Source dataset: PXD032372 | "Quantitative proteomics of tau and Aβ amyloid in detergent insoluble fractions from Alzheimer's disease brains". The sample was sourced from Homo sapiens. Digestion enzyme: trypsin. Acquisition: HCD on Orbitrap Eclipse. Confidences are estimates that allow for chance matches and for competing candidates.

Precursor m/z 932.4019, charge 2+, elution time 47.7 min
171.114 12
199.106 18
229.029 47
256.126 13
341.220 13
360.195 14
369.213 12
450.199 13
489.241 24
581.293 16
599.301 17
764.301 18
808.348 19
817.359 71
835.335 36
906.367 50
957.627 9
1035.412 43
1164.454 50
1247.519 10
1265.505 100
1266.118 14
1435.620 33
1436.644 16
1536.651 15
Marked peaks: 360.195 [y3], 489.241 [y4], 764.301 [y6], 835.335 [y7], 906.367 [y8], 1035.412 [y9], 1164.454 [y10], 1265.505 [y11], 1435.620 [y13], 1536.651 [y14], 817.359 [y15++], 599.301 [b6], 808.348 [y15-H2O++], 581.293 [b6-H2O], 171.114 [internal GL], 199.106 [internal TP], 256.126 [internal PTG], 369.213 [internal PTGL]
Peptide matches:
  ETPTGLTEEAAC[+57.0215]DEGQR, almost certain, 99%
Chemical formula: C73H118N22O33S; Calculated mass: 1862.7952 Da; Error: -3.2 ppm; Matched intensity: 82%; Backbone bonds with an ion: 11 of 16; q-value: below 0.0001; Source protein: Ankyrin-2 (ANK2, Q01484); Taxon: Homo sapiens; Observed mass: 1862.789 Da; Stretches of unproven order: E1-T2, G5-L6, C12-D13, G15-R17